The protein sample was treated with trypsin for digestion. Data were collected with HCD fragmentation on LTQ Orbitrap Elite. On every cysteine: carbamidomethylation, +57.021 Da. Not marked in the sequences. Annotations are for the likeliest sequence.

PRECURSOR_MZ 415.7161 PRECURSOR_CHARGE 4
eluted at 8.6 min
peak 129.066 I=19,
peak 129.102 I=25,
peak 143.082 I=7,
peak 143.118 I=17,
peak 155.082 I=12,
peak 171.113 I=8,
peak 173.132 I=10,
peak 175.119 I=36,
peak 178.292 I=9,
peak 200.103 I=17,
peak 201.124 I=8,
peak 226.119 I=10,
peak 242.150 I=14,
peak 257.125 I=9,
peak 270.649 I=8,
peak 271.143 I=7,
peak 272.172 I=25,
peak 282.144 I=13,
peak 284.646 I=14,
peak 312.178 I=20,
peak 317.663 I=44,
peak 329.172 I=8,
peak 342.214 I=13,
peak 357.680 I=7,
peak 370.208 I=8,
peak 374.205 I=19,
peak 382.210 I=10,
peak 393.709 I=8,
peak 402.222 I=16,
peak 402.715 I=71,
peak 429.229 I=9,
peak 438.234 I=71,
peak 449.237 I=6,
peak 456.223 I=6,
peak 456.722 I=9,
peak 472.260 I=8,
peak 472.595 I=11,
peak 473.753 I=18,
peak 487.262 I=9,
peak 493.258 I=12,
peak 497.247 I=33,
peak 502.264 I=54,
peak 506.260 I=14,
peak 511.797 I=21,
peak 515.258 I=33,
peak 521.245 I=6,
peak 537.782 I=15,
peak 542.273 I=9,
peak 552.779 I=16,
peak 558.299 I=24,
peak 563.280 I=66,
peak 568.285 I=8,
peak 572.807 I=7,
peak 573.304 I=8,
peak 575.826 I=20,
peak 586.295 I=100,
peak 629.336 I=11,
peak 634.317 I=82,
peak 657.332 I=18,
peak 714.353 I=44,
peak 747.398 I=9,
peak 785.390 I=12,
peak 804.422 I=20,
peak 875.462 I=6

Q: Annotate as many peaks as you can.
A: y1 (175.12), y2 (312.18), y3 (449.24), y4 (506.26), y5 (563.28), y5(2+) (282.14), y6 (634.32), y6(2+) (317.66), y7 (747.40), y7(2+) (374.21), y8 (804.42), y8(2+) (402.72), y9 (875.46), y9(2+) (438.23), y10(2+) (473.75), y11(2+) (502.26), y12(2+) (537.78), y13(2+) (573.30), b5 (515.26), b6 (586.30), b7 (657.33), b7(2+) (329.17), b8 (714.35), b8(2+) (357.68), b9 (785.39), b5-18 (497.25), b6-18 (568.29), b6-18(2+) (284.65), a5 (487.26), a6 (558.30), a7 (629.34), internal AG (129.07), internal AA (143.08), internal GL-28 (143.12), internal GL (171.11), internal AAG (200.10), internal AGL (242.15), internal GAAG (257.13), internal AAGA (271.14)

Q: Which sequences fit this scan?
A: DRAATAAGAAGLAGGHHR (0.99)

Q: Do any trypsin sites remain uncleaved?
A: Missed cleavages: 1; C-terminal to R2.